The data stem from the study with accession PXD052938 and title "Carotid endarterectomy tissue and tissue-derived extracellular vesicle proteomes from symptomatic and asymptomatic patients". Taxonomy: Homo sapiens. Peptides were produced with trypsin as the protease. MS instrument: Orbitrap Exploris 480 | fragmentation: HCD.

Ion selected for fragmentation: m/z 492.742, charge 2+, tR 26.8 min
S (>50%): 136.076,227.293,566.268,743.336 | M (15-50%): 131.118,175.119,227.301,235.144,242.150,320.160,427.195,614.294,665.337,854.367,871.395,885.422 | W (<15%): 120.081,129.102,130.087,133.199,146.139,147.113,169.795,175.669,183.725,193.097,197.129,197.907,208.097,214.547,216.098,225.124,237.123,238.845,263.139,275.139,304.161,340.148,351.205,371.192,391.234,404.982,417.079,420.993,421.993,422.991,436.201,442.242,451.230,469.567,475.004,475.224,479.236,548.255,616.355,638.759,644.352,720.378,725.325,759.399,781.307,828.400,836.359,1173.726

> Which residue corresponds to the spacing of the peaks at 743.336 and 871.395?
They sit 128.059 apart, and that matches glutamine (Q) (residue mass 128.059).

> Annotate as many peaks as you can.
{"y5": 743.336, "imm Y": 136.076, "y6-NH3": 854.367, "y4": 614.294, "b2": 242.150, "y6-H2O²⁺": 427.195, "y6": 871.395, "y1": 175.119, "y3": 451.230, "b2-NH3": 225.124, "imm F": 120.081, "y5-H2O": 725.325, "b3": 371.192, "y6²⁺": 436.201, "y2": 304.161}

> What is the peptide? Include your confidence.
1. LQEYFER (confidence 0.99)